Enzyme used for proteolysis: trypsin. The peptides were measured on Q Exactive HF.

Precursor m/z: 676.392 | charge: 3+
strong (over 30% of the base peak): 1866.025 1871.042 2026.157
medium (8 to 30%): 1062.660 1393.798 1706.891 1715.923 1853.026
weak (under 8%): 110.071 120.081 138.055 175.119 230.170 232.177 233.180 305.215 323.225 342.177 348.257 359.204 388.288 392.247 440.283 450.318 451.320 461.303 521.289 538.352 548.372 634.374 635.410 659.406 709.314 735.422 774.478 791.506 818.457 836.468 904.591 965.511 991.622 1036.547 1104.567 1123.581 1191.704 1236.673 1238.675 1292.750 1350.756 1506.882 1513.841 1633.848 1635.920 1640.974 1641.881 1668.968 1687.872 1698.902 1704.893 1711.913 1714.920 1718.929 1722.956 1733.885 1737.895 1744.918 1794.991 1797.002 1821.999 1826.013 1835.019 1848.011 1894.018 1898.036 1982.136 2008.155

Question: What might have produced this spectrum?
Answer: [TMTpro]-SEITTEASLK[TMTpro]PSR (0.99)

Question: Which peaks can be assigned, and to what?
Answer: 175.119 is y1 | 305.215 is intact tag | 342.177 is y3-NH3 | 359.204 is y3 | 392.247 is b1 | 521.289 is b2 | 634.374 is b3 | 735.422 is b4 | 774.478 is y4-NH3 | 791.506 is y4 | 836.468 is b5 | 904.591 is y5 | 965.511 is b6 | 991.622 is y6 | 1036.547 is b7 | 1062.660 is y7 | 1123.581 is b8 | 1191.704 is y8 | 1236.673 is b9 | 1292.750 is y9 | 1393.798 is y10 | 1506.882 is y11 | 1635.920 is y12 | 1640.974 is a10 | 1668.968 is b10

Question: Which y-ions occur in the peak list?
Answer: y1, y3, y4, y5, y6, y7, y8, y9, y10, y11 and y12.

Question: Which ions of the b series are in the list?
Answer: b1, b2, b3, b4, b5, b6, b7, b8, b9 and b10.